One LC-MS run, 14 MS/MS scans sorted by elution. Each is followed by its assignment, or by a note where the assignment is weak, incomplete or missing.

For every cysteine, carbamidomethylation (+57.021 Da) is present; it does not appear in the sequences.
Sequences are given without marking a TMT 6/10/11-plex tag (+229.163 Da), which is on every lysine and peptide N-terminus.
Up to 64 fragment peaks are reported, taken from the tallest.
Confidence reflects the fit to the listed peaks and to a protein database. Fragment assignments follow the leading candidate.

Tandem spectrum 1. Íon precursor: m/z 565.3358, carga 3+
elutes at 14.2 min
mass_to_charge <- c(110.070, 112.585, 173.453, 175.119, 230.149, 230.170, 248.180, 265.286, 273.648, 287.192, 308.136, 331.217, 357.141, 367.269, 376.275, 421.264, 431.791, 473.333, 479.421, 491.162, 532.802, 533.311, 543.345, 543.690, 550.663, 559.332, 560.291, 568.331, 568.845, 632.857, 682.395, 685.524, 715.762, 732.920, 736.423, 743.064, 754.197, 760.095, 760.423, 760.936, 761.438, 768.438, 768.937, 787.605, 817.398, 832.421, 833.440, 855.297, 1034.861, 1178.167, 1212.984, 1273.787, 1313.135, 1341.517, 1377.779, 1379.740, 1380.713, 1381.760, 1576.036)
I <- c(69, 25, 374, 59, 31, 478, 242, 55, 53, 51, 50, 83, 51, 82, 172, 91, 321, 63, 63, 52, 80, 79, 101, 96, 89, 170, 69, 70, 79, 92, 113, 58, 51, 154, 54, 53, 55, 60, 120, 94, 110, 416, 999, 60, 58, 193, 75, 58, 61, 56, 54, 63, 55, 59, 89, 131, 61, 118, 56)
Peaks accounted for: 376.275 y1 | 367.269 y2^2 | 431.791 y3^2 | 568.331 y6^2 | 632.857 y7^2 | 682.395 y8^2 | 331.217 b1 | 559.332 b3 | 832.421 b6 | 230.170 intact tag
Call: TVEASDEKK, fairly high, 85%

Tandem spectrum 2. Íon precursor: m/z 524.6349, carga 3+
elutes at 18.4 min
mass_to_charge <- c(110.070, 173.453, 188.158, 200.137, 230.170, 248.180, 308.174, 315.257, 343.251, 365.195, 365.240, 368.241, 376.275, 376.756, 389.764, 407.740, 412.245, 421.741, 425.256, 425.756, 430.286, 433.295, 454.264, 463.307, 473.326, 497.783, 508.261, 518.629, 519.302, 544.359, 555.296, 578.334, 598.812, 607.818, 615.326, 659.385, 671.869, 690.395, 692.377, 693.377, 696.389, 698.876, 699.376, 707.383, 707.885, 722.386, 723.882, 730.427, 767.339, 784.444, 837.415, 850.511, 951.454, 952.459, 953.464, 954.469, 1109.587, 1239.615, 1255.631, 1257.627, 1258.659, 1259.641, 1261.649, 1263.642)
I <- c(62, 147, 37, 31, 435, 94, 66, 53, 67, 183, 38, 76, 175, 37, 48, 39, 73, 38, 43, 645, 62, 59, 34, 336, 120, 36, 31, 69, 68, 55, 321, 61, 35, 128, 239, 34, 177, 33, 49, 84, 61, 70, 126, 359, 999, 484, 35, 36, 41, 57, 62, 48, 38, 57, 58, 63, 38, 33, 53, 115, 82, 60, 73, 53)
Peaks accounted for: 376.275 y1 | 473.326 y2 | 544.359 y3 | 659.385 y4 | 730.427 y5 | 308.174 b3^2 | 365.195 b4^2 | 421.741 b5^2 | 598.812 b9^2 | 518.629 prec-18^3 | 110.070 immonium H | 230.170 intact tag
Call: FTHNIADAPK, medium, 80%

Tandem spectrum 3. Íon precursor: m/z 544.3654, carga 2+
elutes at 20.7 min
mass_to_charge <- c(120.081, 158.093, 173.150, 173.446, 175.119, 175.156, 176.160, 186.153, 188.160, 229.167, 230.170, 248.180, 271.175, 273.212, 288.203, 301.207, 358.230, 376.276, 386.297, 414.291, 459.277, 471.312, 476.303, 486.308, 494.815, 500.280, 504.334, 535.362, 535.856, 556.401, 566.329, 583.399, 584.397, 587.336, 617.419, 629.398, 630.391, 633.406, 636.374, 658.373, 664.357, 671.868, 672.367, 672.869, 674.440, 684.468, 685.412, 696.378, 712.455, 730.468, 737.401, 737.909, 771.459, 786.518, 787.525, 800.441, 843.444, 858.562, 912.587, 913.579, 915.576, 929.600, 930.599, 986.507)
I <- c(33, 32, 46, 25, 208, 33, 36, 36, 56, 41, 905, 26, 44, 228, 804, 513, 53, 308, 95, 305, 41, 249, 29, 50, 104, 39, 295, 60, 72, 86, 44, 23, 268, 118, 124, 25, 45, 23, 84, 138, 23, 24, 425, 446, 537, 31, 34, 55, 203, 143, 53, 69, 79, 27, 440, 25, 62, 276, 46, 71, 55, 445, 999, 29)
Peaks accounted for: nothing assigned
Call: no confident match

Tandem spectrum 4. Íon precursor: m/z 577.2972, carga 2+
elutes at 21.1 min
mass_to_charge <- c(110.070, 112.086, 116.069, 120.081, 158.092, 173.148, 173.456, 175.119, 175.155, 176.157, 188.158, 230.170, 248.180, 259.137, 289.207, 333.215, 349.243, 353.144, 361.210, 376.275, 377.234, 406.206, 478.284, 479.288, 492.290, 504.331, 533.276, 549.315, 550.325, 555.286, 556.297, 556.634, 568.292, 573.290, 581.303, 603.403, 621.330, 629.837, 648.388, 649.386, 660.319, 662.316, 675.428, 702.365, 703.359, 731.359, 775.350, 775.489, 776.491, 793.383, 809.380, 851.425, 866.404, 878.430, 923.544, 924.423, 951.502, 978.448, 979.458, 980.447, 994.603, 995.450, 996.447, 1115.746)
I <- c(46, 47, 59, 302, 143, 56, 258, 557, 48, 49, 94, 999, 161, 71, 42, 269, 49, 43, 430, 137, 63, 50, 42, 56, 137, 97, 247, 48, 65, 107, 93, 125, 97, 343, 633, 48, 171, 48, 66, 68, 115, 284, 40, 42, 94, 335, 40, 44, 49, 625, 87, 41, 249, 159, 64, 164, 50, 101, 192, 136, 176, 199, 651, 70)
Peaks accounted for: 175.119 y1 | 581.303 y5 | 793.383 y7 | 361.210 b1 | 573.290 b3 | 660.319 b4 | 731.359 b5 | 878.430 b6 | 158.092 y1-17 | 259.137 y2-17 | 406.206 y3-17 | 333.215 a1 | 703.359 a5 | 568.292 prec-18^2 | 112.086 immonium R-17 | 120.081 immonium F | 230.170 intact tag
Call: MPDSAFTR, fairly high, 85%
Apparently also in the isolation window: FTAVGAK, 2+, precursor 576.36. Ions: 376.275 y1 | 478.284 b2 | 504.331 y3 | 603.403 y4 | 648.388 b4 | 775.489 y6

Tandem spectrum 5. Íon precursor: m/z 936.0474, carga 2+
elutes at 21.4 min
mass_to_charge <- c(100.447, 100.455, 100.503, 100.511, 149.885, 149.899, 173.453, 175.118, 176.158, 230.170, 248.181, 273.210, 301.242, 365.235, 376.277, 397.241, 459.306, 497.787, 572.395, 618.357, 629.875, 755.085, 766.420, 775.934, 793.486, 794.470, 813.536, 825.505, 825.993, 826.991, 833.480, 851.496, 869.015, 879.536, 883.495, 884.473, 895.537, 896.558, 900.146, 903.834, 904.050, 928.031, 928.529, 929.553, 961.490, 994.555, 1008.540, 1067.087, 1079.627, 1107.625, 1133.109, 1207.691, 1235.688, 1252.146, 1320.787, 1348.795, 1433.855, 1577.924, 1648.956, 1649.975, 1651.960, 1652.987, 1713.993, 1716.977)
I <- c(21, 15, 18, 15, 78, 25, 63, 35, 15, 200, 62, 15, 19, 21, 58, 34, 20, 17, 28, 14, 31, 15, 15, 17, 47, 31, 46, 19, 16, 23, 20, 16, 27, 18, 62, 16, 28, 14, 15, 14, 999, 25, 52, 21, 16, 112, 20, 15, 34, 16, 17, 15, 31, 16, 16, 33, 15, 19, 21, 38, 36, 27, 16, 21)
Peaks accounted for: 376.277 y1 | 879.536 b3 | 994.555 b4 | 497.787 b4^2 | 1107.625 b5 | 1235.688 b6 | 618.357 b6^2 | 1348.795 b7 | 572.395 y3-64 | 813.536 y5-64 | 365.235 a1 | 1320.787 a7 | 904.050 prec-64^2 | 230.170 intact tag
Call: YKEDIQLM[Oxidation]K, low, 55%

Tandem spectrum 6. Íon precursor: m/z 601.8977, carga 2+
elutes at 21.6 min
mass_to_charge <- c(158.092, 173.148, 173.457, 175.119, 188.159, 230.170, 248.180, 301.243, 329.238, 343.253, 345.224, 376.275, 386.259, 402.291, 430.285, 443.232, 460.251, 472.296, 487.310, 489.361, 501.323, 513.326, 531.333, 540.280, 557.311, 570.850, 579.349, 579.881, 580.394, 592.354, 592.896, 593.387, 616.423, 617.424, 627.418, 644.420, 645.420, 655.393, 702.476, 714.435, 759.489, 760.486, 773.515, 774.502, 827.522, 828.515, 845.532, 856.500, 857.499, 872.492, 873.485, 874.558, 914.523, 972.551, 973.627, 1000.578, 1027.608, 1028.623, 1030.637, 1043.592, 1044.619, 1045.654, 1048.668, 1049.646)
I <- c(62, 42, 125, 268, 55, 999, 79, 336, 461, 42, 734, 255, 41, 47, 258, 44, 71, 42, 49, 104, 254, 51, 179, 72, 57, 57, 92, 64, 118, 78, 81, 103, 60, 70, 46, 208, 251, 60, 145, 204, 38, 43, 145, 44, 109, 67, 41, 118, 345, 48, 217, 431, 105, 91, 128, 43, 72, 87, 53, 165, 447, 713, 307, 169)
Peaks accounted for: 376.275 y1 | 489.361 y2 | 702.476 y4 | 773.515 y5 | 874.558 y6 | 329.238 b1 | 430.285 b2 | 501.323 b3 | 714.435 b5 | 827.522 b6 | 301.243 a1 | 402.291 a2 | 592.896 prec-18^2 | 593.387 prec-17^2 | 230.170 intact tag
Call: VTAVNLK, low, 60%

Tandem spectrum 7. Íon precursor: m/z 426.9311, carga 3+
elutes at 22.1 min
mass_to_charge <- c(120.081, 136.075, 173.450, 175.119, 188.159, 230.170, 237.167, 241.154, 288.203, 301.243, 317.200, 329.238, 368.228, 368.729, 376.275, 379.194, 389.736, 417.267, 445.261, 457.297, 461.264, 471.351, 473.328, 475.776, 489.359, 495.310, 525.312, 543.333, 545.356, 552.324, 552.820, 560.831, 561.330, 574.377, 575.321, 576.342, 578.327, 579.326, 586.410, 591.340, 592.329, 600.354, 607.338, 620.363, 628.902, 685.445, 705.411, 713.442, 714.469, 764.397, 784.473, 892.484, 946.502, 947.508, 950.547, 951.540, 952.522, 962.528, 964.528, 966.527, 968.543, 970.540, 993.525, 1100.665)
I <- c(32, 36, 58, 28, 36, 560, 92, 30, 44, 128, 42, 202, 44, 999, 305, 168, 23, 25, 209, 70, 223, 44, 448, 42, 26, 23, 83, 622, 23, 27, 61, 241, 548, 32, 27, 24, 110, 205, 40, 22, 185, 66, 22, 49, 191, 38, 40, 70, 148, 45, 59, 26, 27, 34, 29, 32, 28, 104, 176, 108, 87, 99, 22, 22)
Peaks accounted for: 376.275 y1 | 473.328 y2 | 237.167 y2^2 | 574.377 y3 | 317.200 b1 | 445.261 b2 | 592.329 b3 | 705.411 b4 | 417.267 a2 | 120.081 immonium F | 230.170 intact tag
Call: SQFLTPK, medium, 80%

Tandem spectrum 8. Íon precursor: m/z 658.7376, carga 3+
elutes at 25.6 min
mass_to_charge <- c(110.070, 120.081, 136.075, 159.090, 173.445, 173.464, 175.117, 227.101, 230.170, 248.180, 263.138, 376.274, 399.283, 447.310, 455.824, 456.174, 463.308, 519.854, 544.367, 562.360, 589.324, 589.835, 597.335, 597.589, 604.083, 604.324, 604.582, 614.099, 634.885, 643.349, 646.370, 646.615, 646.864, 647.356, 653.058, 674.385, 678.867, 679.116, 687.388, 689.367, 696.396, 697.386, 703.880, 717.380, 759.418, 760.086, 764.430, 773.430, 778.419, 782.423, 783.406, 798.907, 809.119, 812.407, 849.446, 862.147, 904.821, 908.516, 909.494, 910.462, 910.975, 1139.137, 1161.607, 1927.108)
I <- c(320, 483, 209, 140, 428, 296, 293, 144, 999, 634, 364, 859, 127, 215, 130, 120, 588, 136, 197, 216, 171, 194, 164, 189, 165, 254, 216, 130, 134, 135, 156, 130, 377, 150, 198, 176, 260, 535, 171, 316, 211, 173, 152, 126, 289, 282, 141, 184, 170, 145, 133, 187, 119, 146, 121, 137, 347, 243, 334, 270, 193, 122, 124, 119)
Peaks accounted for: 376.274 y1 | 562.360 y2 | 778.419 y4 | 849.446 y5 | 589.324 y8^2 | 399.283 b3^2 | 455.824 b4^2 | 519.854 b5^2 | 447.310 b4-17^2 | 653.058 prec-17^3 | 159.090 immonium W | 230.170 intact tag
Call: KPLLQSASEWK, medium, 70%

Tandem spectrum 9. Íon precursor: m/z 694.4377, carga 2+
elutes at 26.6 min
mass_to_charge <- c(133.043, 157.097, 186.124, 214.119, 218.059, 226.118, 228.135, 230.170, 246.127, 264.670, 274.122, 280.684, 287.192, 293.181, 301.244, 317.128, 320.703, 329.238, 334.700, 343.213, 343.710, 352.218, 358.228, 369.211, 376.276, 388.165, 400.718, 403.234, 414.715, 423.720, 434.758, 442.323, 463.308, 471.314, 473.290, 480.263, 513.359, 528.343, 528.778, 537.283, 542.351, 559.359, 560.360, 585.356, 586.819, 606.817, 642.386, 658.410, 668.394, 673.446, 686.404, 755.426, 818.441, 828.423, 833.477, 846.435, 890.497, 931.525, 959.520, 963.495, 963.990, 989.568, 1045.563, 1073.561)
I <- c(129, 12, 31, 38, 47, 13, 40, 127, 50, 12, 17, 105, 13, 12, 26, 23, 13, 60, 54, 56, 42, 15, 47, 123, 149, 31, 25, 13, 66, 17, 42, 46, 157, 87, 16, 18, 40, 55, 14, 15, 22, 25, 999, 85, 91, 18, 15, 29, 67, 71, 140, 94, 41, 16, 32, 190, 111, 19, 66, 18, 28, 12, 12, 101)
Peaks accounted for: nothing assigned
Call: not identified

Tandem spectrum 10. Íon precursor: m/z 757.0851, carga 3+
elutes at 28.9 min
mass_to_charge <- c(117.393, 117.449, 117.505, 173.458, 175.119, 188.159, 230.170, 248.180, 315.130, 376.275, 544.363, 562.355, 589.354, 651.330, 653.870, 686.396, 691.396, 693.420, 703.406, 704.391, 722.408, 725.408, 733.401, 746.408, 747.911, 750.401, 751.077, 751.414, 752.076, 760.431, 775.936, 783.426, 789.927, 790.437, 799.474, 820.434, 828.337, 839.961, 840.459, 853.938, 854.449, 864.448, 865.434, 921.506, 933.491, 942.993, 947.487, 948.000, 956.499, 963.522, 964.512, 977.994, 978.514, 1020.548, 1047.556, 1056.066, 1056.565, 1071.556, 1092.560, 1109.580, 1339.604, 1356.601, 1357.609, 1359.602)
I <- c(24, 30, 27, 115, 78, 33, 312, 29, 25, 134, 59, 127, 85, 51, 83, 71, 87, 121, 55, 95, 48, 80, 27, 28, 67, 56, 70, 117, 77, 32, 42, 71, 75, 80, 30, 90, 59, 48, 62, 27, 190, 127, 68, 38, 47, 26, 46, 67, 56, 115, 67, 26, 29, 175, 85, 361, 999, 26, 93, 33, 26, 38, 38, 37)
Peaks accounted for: 376.275 y1 | 544.363 y3 | 704.391 y4 | 733.401 b4 | 864.448 b5 | 703.406 b8^2 | 783.426 b9^2 | 947.487 b12^2 | 854.449 b10-18^2 | 751.077 prec-18^3 | 751.414 prec-17^3 | 230.170 intact tag
Call: IFENMAIKCCPAK, medium, 65%

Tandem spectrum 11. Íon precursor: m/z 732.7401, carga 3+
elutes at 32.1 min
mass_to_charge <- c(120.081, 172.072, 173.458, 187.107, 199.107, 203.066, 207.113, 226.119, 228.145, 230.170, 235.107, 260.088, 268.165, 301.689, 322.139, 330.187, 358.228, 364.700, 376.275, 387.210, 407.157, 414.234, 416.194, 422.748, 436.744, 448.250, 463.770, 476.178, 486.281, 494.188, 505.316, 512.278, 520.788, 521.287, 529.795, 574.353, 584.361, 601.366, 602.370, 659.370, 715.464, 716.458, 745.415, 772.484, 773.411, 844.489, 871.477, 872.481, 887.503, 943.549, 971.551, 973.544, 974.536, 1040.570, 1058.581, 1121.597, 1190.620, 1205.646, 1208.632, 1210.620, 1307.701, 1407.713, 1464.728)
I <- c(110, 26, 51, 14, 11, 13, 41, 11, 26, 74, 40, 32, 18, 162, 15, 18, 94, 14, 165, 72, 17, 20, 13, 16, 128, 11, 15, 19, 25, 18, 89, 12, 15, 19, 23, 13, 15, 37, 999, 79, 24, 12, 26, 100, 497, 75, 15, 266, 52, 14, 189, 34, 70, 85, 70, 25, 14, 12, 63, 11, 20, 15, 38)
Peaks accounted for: nothing assigned
Call: unassigned

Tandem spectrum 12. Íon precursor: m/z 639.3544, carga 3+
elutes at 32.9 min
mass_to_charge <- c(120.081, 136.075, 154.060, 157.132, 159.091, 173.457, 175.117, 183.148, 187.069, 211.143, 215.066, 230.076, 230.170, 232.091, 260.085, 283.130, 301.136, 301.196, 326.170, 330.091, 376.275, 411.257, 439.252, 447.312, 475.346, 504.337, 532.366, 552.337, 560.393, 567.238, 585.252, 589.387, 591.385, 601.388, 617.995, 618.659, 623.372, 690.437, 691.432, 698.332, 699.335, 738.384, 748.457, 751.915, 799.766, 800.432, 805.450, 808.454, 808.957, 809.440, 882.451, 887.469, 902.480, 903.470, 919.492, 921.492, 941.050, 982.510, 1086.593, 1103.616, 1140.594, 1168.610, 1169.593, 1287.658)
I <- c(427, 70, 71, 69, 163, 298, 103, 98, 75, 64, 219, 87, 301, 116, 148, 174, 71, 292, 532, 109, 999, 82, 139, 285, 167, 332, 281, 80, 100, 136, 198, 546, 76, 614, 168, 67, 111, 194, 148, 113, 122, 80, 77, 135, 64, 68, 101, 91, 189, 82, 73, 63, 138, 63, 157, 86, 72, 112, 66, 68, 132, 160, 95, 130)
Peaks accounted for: nothing assigned
Call: unknown

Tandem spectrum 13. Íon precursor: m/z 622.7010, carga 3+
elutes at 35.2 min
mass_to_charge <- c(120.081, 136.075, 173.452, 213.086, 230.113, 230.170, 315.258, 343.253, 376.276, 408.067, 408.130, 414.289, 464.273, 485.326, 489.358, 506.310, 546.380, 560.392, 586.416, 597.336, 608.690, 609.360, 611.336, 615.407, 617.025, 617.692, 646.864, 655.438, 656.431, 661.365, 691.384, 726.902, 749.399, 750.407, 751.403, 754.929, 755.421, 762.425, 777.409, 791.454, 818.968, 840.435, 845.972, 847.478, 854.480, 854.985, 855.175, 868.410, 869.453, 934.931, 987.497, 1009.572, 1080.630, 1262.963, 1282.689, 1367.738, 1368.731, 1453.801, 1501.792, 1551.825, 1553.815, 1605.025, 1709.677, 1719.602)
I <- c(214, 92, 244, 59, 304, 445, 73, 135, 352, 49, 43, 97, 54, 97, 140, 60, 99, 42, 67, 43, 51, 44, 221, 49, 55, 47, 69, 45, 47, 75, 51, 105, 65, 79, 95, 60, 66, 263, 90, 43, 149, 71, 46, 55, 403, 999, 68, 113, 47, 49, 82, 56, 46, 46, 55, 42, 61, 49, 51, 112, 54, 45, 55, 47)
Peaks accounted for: nothing assigned
Call: unassigned

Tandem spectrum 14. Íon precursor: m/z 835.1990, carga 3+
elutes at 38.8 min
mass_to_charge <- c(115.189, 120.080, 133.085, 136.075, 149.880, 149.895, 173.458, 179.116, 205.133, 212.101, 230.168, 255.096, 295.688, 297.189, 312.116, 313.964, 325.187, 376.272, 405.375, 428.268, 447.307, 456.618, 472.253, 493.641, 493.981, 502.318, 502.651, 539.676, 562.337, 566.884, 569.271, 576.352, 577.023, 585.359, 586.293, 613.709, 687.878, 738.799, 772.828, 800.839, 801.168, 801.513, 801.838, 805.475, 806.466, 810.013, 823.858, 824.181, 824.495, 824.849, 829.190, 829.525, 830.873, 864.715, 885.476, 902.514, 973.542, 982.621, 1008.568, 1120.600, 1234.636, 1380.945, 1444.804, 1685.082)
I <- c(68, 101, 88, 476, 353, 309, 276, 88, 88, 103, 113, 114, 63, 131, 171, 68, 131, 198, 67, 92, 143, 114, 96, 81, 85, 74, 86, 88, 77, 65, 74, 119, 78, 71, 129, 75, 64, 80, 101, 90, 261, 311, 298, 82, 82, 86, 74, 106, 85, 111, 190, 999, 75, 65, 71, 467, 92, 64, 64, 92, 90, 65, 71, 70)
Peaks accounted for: nothing assigned
Call: no confident match

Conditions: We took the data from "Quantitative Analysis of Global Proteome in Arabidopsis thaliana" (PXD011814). The biological source of the sample is Arabidopsis thaliana. Quantitative proteomics of Arabidopsis thaliana seedlings comparing the gr1 mutant with wild type. Samples were TMT 6-plex labelled, pooled and fractionated by high pH reverse-phase HPLC, so each run is one fraction of the mixed sample. Sample details: material: seedling. The sample was digested using trypsin. How were the spectra acquired? On Q Exactive, using HCD.